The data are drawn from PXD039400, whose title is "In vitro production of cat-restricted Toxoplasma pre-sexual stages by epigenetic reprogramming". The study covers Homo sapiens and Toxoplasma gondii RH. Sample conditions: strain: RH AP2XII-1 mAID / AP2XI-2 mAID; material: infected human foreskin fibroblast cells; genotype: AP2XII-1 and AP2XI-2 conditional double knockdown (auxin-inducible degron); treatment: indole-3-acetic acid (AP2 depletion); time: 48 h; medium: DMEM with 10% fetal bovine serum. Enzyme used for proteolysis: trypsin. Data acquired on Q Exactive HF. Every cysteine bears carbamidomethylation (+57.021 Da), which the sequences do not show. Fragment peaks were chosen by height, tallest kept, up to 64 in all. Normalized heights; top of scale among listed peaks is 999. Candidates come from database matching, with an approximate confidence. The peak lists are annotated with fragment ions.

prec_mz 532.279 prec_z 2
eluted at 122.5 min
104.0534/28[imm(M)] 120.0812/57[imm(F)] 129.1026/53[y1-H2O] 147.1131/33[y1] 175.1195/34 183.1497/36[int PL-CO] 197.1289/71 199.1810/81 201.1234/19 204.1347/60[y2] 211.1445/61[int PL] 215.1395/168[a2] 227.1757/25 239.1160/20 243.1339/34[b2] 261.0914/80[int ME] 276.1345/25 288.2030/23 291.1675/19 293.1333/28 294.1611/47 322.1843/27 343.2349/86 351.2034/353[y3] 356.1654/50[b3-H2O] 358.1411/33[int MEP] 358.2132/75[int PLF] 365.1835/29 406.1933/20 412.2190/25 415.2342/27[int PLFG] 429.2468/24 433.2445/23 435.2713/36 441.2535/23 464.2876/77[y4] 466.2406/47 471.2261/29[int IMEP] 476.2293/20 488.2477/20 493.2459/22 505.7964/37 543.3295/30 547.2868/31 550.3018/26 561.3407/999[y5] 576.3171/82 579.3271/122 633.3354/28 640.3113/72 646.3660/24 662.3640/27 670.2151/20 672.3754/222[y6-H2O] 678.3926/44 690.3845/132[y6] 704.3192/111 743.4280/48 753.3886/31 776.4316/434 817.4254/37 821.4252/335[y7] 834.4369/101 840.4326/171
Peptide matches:
* EIMEPLFGK: 0.99
Modifications: none
Calculated mass: 1062.5420 Da
Backbone bonds with an ion: 7 of 8
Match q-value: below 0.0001
Protein match: HEAT repeat-containing protein (BN1205_037700, A0A0F7V611)
Residues: 659-667
Protein's organism: Toxoplasma gondii
Precursor neutral mass: 1062.543 Da